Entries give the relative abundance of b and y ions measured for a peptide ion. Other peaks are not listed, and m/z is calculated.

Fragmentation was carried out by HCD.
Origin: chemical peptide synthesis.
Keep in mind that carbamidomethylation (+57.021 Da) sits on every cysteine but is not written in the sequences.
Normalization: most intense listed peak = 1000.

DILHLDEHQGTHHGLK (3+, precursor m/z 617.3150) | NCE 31
147.113 <490> [y1]
229.118 <887> [b2]
240.134 <57> [b4++]
260.197 <113> [y2]
317.218 <415> [y3]
342.202 <76> [b3]
439.236 <76> [y8++]
454.277 <434> [y4]
479.261 <642> [b4]
487.241 <132> [b8++]
507.765 <283> [y9++]
551.270 <151> [b9++]
572.286 <358> [y10++]
579.781 <151> [b10++]
591.336 <151> [y5]
592.345 <226> [b5]
629.800 <604> [y11++]
630.304 <434> [b11++]
686.342 <830> [y12++]
692.384 <76> [y6]
698.834 <57> [b12++]
707.372 <302> [b6]
749.405 <642> [y7]
754.871 <1000> [y13++]
795.874 <76> [b14++]
811.413 <604> [y14++]
836.415 <283> [b7]
852.416 <76> [b15++]
877.464 <208> [y8]
973.474 <170> [b8]
1014.523 <76> [y9]
1143.565 <132> [y10]
1258.592 <151> [y11]
1259.601 <132> [b11]
1371.676 <76> [y12]

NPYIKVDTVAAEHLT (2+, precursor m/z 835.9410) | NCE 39
120.066 <10> [y1]
212.103 <360> [b2]
233.150 <30> [y2]
370.208 <230> [y3]
375.166 <1000> [b3]
488.250 <120> [b4]
499.251 <40> [y4]
515.782 <10> [b9++]
551.301 <10> [b10++]
570.288 <40> [y5]
616.345 <30> [b5]
641.325 <50> [y6]
715.414 <60> [b6]
740.394 <20> [y7]
830.441 <30> [b7]
841.441 <20> [y8]
931.488 <30> [b8]
956.468 <30> [y9]
1030.557 <30> [b9]
1055.537 <30> [y10]
1101.594 <10> [b10]
1183.632 <30> [y11]
1301.674 <10> [b12]

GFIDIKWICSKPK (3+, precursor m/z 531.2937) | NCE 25
205.097 <210> [b2]
244.166 <30> [y2]
310.165 <20> [y5++]
318.181 <50> [b3]
433.208 <30> [b4]
459.293 <30> [y4]
523.794 <90> [y8++]
546.292 <10> [b5]
580.336 <190> [y9++]
619.323 <80> [y5]
637.850 <860> [y10++]
694.392 <1000> [y11++]
732.407 <30> [y6]
860.466 <30> [b7]
918.487 <40> [y7]

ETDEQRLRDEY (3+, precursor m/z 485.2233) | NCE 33
182.081 <140> [y1]
231.098 <10> [b2]
426.222 <110> [y6++]
490.251 <430> [y7++]
554.773 <520> [y8++]
572.273 <90> [b9++]
582.252 <30> [y4]
612.286 <1000> [y9++]
662.810 <210> [y10++]
695.336 <50> [y5]

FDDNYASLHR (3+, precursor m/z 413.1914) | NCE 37
156.593 <50> [y2++]
175.119 <760> [y1]
213.135 <30> [y3++]
256.651 <40> [y4++]
263.103 <160> [b2]
292.169 <30> [y5++]
312.178 <410> [y2]
378.130 <110> [b3]
425.262 <260> [y3]
492.173 <60> [b4]
512.294 <1000> [y4]
583.331 <760> [y5]
655.236 <30> [b5]
746.394 <210> [y6]
860.437 <40> [y7]

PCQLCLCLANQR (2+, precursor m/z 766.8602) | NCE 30
175.119 <120> [y1]
258.091 <610> [b2]
303.178 <80> [y2]
386.149 <670> [b3]
417.220 <180> [y3]
488.258 <260> [y4]
499.233 <250> [b4]
601.342 <210> [y5]
638.318 <20> [y10++]
659.264 <120> [b5]
718.334 <100> [y11++]
761.372 <550> [y6]
772.348 <80> [b6]
874.456 <510> [y7]
932.379 <20> [b7]
1034.487 <1000> [y8]
1045.463 <20> [b8]
1116.500 <50> [b9]
1147.571 <630> [y9]
1275.630 <570> [y10]
1435.660 <100> [y11]

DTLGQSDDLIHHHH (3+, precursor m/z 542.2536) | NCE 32
156.077 <580> [y1]
217.082 <380> [b2]
284.130 <30> [y4++]
293.136 <160> [y2]
330.166 <20> [b3]
340.672 <20> [y5++]
387.187 <30> [b4]
397.214 <30> [y6++]
430.195 <200> [y3]
454.728 <70> [y7++]
512.241 <60> [y8++]
555.757 <290> [y9++]
567.253 <260> [y4]
602.278 <30> [b6]
619.787 <80> [y10++]
648.297 <1000> [y11++]
680.338 <100> [y5]
704.839 <320> [y12++]
793.422 <50> [y6]
908.449 <40> [y7]
1023.476 <40> [y8]
1110.508 <90> [y9]

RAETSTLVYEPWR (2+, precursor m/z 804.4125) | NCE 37
175.119 <770> [y1]
228.146 <50> [b2]
357.188 <120> [b3]
361.198 <60> [y2]
429.738 <70> [b8++]
458.251 <1000> [y3]
587.294 <60> [y4]
646.315 <50> [b6]
750.357 <140> [y5]
759.400 <260> [b7]
849.425 <130> [y6]
858.468 <330> [b8]
962.509 <80> [y7]
1021.531 <170> [b9]
1063.557 <70> [y8]
1150.574 <820> [b10]
1251.637 <170> [y10]
1380.679 <110> [y11]
1433.706 <100> [b12]
1451.717 <200> [y12]

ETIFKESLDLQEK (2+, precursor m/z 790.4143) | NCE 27
147.113 <286> [y1]
231.098 <428> [b2]
276.155 <286> [y2]
344.182 <428> [b3]
404.214 <286> [y3]
517.298 <428> [y4]
545.293 <143> [y9++]
618.827 <428> [y10++]
632.325 <286> [y5]
675.369 <428> [y11++]
725.893 <428> [y12++]
745.409 <143> [y6]
748.388 <143> [b6]
832.441 <571> [y7]
961.484 <1000> [y8]
1063.531 <286> [b9]
1089.579 <714> [y9]
1236.647 <428> [y10]

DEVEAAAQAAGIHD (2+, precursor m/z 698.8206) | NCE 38
134.045 <50> [y1]
245.077 <1000> [b2]
271.104 <680> [y2]
344.145 <200> [b3]
384.188 <60> [y3]
441.209 <180> [y4]
473.188 <70> [b4]
512.246 <150> [y5]
544.225 <20> [b5]
583.283 <130> [y6]
615.262 <20> [b6]
711.342 <50> [y7]
782.379 <120> [y8]
853.416 <100> [y9]
924.453 <90> [y10]
1053.496 <70> [y11]